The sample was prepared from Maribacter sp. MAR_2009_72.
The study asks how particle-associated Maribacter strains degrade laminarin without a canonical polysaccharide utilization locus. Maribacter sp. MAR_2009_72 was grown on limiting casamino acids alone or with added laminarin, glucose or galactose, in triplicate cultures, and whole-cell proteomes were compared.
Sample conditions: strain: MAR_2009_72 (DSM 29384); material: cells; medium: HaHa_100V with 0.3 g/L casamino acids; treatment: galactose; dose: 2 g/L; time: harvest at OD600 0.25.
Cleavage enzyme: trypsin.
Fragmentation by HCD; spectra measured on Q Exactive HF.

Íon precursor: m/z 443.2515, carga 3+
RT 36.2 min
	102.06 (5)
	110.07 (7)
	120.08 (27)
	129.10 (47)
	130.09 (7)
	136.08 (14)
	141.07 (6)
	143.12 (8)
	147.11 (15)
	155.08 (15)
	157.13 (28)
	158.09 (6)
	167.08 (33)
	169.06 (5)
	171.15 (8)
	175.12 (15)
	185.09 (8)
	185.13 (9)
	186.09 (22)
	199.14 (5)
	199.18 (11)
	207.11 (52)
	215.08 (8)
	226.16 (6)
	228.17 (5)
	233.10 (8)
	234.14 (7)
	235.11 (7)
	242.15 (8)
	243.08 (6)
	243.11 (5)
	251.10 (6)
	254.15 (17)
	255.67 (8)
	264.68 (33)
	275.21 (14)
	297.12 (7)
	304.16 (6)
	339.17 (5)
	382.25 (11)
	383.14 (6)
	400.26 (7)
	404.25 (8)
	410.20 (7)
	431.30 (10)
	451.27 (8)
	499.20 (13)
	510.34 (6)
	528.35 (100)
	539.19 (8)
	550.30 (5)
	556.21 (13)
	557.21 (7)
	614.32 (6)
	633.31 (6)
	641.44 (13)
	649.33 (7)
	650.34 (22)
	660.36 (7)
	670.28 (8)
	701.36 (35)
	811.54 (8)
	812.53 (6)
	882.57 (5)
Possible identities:
- EMANAGLIPGVKK, probability 99%
Modified residues: none | Formula: C58H102N16O17S | Share of listed intensity explained: 41% | Cleavages seen: 7 of 12 | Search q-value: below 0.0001 | From protein: Small ribosomal subunit protein uS14 (rpsN, A0A1H4NAN1) | Residues: 74-86 | Stretches of unproven order: E1-N4, G6-L7, G10-V11
Ion assignments: 528.35 = y5 | 129.10 = y1-H2O | 264.68 = y5²⁺ | 254.15 = int. PGV | 147.11 = y1 | 275.21 = y2 | 556.21 = b6-H2O | 499.20 = b5-H2O | 641.44 = y6 | 431.30 = y4 | 811.54 = y8 | 670.28 = b7-NH3 | 242.15 = int. AGL | 233.10 = a2 | 130.09 = y1-NH3 | 557.21 = b6-NH3 | 243.08 = b2-H2O | 243.11 = int. NAG | 882.57 = y9 | 102.06 = a1